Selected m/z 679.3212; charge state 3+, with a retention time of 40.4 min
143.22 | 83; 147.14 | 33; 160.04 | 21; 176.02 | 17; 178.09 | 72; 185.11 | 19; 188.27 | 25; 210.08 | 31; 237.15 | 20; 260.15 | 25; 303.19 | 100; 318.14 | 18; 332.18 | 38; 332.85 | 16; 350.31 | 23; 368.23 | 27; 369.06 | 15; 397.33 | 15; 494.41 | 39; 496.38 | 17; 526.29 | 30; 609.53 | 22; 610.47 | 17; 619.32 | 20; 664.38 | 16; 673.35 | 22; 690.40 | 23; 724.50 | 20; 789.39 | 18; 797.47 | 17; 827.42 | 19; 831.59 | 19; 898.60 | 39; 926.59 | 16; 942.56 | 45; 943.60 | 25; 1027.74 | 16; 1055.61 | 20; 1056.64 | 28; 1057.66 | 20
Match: [+57.0215]-QQTEHAVEGDC[+57.0215]DIHVLK (0.30)
Precursor neutral mass: 2034.942 Da
Matched peaks: {"y1": 147.14, "b4-H2O": 526.29, "y9": 1056.64, "y2": 260.15, "precursor-H2O³⁺": 673.35, "y5": 609.53, "y9 iso1": 1057.66, "y6": 724.50, "y4": 496.38, "b5-NH3": 664.38, "b3-H2O": 397.33}

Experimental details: The digestion used trypsin. Ion dissociation was performed by HCD. Expect fragment mass errors of up to 0.5 m/z.